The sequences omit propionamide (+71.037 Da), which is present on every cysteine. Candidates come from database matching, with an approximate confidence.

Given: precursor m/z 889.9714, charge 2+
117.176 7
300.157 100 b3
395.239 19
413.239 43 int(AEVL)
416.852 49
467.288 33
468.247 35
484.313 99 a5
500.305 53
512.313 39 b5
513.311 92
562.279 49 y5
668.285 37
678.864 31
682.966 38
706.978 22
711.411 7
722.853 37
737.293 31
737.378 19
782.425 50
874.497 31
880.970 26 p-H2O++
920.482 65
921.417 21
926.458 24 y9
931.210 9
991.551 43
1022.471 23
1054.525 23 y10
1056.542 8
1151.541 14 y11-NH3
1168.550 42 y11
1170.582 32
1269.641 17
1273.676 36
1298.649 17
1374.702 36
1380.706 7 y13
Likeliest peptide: VAEVLVNQGAHVDAQTK
Estimated confidence: 0.90
Formula: C76H127N23O26; Monoisotopic mass: 1777.9323 Da; Intensity explained: 34%; From protein: Ankyrin-3 (ANK3, Q12955); Residues: 712-728; Taxon: Homo sapiens; Measured neutral mass: 1777.928 Da; Order not fixed by the main ion series: V1-E3, G9-V12, D13-K17

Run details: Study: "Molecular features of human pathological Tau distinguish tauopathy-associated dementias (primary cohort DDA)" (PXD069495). Sample source (organism): Homo sapiens. Sample conditions: material: cerebral cortex; clinical group: chronic traumatic encephalopathy; extract: sarkosyl-insoluble fraction. Digested with trypsin. These spectra were measured on timsTOF Pro.